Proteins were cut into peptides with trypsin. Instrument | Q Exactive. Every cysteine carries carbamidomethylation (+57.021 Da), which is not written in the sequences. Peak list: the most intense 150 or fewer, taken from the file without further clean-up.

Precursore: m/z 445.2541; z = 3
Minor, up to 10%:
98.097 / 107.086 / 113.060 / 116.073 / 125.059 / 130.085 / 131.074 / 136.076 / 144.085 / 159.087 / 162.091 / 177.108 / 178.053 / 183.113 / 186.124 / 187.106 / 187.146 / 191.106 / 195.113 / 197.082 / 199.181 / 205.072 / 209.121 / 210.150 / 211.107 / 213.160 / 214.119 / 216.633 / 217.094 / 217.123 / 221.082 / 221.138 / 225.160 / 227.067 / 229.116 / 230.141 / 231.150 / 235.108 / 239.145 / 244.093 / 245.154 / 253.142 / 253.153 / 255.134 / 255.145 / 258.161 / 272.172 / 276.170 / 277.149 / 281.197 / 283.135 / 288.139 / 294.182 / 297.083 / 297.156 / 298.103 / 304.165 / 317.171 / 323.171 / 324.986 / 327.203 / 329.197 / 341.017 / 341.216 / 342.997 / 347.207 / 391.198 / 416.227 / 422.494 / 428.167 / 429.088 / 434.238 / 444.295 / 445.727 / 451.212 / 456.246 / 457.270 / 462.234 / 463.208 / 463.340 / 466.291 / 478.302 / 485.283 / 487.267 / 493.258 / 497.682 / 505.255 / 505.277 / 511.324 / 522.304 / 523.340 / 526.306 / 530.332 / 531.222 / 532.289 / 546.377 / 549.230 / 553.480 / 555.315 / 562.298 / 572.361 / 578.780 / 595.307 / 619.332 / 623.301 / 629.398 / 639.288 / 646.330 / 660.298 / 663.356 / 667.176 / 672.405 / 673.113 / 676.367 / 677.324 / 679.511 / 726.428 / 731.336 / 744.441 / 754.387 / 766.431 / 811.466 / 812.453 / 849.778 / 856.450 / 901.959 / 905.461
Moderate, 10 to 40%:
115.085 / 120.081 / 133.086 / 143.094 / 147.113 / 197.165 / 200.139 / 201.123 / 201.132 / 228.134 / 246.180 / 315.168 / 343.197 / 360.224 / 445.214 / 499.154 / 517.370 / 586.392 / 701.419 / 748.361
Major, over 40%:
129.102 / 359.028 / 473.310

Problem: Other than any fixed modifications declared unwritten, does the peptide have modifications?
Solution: Negative.

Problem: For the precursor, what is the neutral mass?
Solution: Evaluating 3 × (m/z − 1.00728) gives 1332.740 Da.

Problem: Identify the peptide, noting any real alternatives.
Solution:
1) AKFSAQDIINVK - 99%

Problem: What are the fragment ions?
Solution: 120.081 -> immonium F, 129.102 -> y1-18, 130.085 -> y1-17, 147.113 -> y1, 183.113 -> b2-17, 200.139 -> b2, 246.180 -> y2, 253.142 -> b5^2, 317.171 -> b6^2, 327.203 -> int INV, 329.197 -> b3-18, 341.216 -> int IIN, 343.197 -> y3-17, 347.207 -> b3, 360.224 -> y3, 416.227 -> b4-18, 434.238 -> b4, 456.246 -> int DIIN, 473.310 -> y4, 487.267 -> b5-18, 505.277 -> b5, 586.392 -> y5, 701.419 -> y6, 731.336 -> b7-17, 748.361 -> b7, 811.466 -> y7-18, 812.453 -> y7-17